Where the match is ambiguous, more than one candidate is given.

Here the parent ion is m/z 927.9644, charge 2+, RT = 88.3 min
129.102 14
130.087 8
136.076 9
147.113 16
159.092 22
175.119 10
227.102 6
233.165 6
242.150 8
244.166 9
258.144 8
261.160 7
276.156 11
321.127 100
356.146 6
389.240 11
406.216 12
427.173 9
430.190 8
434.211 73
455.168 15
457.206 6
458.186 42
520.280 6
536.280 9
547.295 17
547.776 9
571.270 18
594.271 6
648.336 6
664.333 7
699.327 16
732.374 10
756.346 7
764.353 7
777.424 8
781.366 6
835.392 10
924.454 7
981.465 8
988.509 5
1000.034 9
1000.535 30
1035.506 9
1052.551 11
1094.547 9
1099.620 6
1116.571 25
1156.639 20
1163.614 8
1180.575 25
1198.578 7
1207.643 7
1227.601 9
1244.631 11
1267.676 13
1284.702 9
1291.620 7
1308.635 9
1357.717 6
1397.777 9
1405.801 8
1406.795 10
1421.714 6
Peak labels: 129.102 y1-H2O, 130.087 y1-NH3, 147.113 y1, 233.165 FL-CO internal, 242.150 LQ internal, 258.144 y2-H2O, 261.160 FL internal, 276.156 y2, 321.127 b2, 389.240 y3, 406.216 a3, 434.211 b3, 536.280 y4, 547.295 b4, 664.333 y5, 732.374 b6, 777.424 y6, 924.454 y7, 988.509 y8-CH4SO, 1116.571 y10-CH4SO, 1180.575 y10, 1244.631 y11-CH4SO, 1308.635 y11, 1357.717 y12-CH4SO, 1421.714 y12
Rank 1: [Acetyl]-MFLLQGAQM[Oxidation]LQM[Oxidation]LEK, 0.99
Monoisotopic mass: 1853.9090 Da
Explained intensity: 50%
Backbone bonds with an ion: 12 of 14
Measured neutral mass: 1853.914 Da

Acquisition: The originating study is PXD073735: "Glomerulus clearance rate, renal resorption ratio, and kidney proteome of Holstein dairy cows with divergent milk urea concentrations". The analysed material came from Bos taurus. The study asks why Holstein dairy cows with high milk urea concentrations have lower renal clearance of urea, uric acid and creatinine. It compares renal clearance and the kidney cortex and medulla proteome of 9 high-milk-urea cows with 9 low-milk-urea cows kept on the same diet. The sample: strain: German Holstein; material: kidney cortex and medulla; medium: total mixed ration, 15% crude protein. The enzyme used for digestion was trypsin. The spectra were recorded on Q Exactive HF.